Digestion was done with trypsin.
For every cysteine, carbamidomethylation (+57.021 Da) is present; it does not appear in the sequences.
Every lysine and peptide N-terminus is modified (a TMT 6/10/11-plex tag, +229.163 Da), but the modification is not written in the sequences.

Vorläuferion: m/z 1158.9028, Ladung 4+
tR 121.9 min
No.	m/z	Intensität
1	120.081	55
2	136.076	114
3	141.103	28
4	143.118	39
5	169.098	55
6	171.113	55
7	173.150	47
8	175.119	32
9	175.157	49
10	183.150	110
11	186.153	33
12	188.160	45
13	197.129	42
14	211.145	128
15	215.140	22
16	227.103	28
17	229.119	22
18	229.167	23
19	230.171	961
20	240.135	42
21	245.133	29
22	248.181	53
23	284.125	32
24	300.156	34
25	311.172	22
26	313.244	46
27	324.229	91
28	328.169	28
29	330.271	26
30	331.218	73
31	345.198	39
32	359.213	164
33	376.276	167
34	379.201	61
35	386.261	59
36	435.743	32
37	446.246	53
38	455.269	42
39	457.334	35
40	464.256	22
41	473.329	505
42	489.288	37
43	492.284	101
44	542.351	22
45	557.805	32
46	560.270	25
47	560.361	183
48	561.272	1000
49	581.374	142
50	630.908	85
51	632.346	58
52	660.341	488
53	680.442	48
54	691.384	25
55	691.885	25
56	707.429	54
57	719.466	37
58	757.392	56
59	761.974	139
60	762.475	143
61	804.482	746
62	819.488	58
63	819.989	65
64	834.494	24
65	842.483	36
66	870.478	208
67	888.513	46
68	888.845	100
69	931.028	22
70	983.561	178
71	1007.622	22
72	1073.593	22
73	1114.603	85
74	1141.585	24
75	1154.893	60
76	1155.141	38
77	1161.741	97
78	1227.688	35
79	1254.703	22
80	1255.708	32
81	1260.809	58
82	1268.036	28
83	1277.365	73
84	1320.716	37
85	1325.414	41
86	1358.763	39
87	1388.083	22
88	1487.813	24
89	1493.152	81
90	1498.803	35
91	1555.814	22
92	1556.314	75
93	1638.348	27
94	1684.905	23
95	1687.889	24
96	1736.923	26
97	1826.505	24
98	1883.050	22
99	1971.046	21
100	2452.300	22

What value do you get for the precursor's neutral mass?
Result 4631.582 Da; calc: (m/z − 1.00728) × 4.

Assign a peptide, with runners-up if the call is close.
ESDVPIIMLTALGDVADRITGLELGADDYVVKPFSPK, 90%

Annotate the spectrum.
ion	m/z
imm. F	120.08
imm. Y	136.08
LG-CO internal	143.12
LG internal	171.11
PI-CO internal	183.15
VP internal	197.13
PI internal	211.15
LT internal	215.14
tag ion	230.17
IM internal	245.13
GLE internal	300.16
PII internal	324.23
a1	331.22
b1	359.21
y1	376.28
b2	446.25
PIIM internal	455.27
VK internal	457.33
y2	473.33
y3-H2O	542.35
y3	560.36
b3	561.27
y6++	581.37
y7++	630.91
a4	632.35
b4	660.34
y8++	680.44
y4	707.43
YVVK internal	719.47
b5	757.39
y9++	761.97
y9++ 13C	762.48
y5	804.48
y10++	819.49
y10++ 13C	819.99
a6	842.48
b6	870.48
y20+++	888.51
y20+++ 13C	888.85
b7	983.56
b8	1114.60
y6	1161.74
b9	1227.69
y7	1260.81
b28++	1555.81
b28++ 13C	1556.31
b14	1684.91